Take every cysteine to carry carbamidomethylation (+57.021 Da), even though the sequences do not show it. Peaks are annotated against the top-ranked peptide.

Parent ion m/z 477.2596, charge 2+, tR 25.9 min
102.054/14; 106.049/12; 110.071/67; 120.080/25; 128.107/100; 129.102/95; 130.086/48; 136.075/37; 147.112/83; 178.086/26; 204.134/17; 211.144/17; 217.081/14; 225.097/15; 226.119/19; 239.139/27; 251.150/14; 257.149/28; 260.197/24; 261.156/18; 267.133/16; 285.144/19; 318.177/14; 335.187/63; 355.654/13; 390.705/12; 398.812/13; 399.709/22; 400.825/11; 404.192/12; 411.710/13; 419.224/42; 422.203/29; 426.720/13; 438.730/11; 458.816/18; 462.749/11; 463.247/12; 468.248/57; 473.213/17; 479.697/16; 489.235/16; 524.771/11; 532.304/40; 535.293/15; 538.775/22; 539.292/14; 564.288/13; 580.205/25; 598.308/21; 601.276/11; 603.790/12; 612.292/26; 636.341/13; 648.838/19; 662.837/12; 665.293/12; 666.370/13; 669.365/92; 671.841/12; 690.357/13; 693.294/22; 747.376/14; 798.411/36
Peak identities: y1 +K 147.11, y2 +N 261.16, y3 +G 318.18, y4 +T 419.22, y5 +L 532.30, y6 +H 669.37, y6^2 335.19, y7 +E 798.41, y7^2 399.71, b2 +(+42.01)-LE 285.14, b3 +H 422.20, b5 +LT 636.34, y1-H2O 129.10, y1-NH3 130.09, y7-H2O^2 390.71, b2-H2O 267.13, b3-H2O 404.19, a1 128.11, a2 257.15, prec-H2O^2 468.25, int(HL) 251.15, E immonium 102.05, H immonium 110.07
Best hit: (+42.01)-LEHLTGNK, probability 90%
Precursor mass error: +7.2 ppm; Intensity explained: 58%; Protein: Rho-associated protein kinase 1 (ROCK1, Q13464); Species: Homo sapiens; Measured neutral mass: 952.505 Da; Order taken from the database: none

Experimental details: The sample derives from Homo sapiens. The peptides come from proteins digested with trypsin. The method of fragmentation was HCD.